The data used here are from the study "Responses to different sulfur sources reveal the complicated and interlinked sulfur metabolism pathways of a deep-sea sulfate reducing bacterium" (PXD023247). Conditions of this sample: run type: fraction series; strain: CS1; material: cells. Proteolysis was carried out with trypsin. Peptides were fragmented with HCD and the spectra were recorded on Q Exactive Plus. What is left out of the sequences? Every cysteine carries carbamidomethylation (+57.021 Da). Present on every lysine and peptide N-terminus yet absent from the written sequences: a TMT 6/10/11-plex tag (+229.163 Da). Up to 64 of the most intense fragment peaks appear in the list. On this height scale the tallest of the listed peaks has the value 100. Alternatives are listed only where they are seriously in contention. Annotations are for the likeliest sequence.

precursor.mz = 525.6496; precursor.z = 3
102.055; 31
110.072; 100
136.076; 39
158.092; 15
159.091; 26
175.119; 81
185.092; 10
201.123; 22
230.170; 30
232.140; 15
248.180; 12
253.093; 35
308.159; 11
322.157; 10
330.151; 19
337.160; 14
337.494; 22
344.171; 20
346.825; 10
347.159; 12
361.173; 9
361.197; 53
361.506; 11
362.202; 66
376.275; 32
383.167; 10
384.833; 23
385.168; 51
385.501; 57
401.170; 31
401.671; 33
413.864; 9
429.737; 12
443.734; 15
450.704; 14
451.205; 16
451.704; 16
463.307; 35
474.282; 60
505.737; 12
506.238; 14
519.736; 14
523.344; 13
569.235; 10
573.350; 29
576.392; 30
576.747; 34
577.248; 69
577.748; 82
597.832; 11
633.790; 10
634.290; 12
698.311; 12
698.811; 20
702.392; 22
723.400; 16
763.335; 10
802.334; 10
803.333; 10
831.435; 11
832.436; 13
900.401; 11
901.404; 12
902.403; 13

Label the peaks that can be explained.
[(376.28, "y1+ +K"), (463.31, "y2+ +S"), (576.39, "y3+ +L"), (723.40, "b4+"), (362.20, "b4++"), (443.73, "b5++ +Y"), (102.06, "imm E"), (110.07, "imm H"), (136.08, "imm Y"), (230.17, "cleaved tag")]

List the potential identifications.
HEINYLLSK
Reliability: 99%
Probable co-eluting peptide: CCHNVHDLEEVLWR/4 at m/z 524.76, with y1+ 175.12, y2+ 361.20, y3+ 474.28, y4+ 573.35, y5+ 702.39, y6+ 831.44, b5+ 900.40